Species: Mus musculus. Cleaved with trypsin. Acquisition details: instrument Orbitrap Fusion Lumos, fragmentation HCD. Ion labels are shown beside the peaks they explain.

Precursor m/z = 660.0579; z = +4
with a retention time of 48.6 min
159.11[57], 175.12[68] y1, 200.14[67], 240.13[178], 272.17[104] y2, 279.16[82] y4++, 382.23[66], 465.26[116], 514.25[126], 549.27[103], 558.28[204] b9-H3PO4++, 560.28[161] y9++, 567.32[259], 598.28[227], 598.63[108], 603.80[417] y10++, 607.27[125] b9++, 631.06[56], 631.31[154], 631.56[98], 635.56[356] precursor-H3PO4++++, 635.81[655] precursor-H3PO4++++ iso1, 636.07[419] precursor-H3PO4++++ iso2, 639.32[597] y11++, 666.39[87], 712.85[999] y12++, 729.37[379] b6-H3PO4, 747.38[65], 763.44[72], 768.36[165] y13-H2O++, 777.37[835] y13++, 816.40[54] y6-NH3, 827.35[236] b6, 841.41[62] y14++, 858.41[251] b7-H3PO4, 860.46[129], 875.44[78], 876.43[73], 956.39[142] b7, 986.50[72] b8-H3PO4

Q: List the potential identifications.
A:
  LQRS(ph)FDEKEFASGQTFEERPR | very high

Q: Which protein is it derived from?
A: Leucine zipper putative tumor suppressor 1 (Lzts1, P60853), residues 280 to 300.

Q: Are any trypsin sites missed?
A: 2 missed: after R3 and K8.

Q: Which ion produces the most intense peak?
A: The ion y12++ accounts for m/z 712.85: the last 12 residues (FASGQTFEERPR), charge 2+.

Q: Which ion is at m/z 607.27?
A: Ion b9++ is the peak at m/z 607.27: the first 9 residues (LQRSFDEKE), charge 2+.